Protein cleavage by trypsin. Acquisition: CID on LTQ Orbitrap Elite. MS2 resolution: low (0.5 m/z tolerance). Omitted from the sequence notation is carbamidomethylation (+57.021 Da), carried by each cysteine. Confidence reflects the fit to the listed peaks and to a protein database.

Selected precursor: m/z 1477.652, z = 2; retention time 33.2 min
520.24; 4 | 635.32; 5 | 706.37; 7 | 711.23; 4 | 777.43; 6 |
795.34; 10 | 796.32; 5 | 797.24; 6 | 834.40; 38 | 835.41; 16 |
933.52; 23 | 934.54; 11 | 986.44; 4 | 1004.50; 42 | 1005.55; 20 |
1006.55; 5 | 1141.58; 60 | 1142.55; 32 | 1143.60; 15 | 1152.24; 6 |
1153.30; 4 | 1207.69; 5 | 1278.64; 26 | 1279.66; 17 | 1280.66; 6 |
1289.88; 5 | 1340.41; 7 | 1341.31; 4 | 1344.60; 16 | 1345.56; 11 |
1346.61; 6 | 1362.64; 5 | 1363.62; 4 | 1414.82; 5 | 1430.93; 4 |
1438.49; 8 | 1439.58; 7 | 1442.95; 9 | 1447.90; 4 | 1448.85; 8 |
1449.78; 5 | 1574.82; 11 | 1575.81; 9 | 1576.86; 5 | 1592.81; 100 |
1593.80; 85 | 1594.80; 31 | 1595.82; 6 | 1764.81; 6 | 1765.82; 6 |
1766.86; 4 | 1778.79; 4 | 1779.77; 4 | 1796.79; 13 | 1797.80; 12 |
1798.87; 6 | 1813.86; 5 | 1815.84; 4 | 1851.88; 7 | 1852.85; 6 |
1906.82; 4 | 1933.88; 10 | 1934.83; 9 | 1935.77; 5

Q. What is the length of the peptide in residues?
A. The peptide has 27 residues.

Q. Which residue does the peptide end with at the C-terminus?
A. R, that is, arginine.

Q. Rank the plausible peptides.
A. QFTFQCGSFSGDGSGLHHAVGAWDETR (0.99)

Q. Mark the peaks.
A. 1592.81 is y15+ | 1593.80 is y15+ 13C | 1141.58 is y10+ | 1004.50 is y9+ | 834.40 is y7+ | 1142.55 is y10+ 13C | 1278.64 is y11+ | 933.52 is y8+ | 1005.55 is y9+ 13C | 1279.66 is y11+ 13C | 1344.60 is b12-H2O+ | 835.41 is y7+ 13C | 1796.79 is b17-NH3+ | 1797.80 is b17-NH3+ 13C | 1574.82 is y15-H2O+ | 934.54 is y8+ 13C | 1933.88 is b18-NH3+ | 795.34 is b6-NH3+ | 1934.83 is b18-NH3+ 13C | 1448.85 is y13+ | 706.37 is y5+ | 1851.88 is y18+ | 1764.81 is y17+ | 1152.24 is y22++ | 1852.85 is y18+ 13C | 1765.82 is y17+ 13C | 777.43 is y6+ | 635.32 is b5-NH3+ | 1449.78 is y13+ 13C | 1362.64 is b12+ | 1813.86 is b17+ | 796.32 is b6-NH3+ 13C | 1363.62 is b12+ 13C | 520.24 is y4+ | 986.44 is y9-H2O+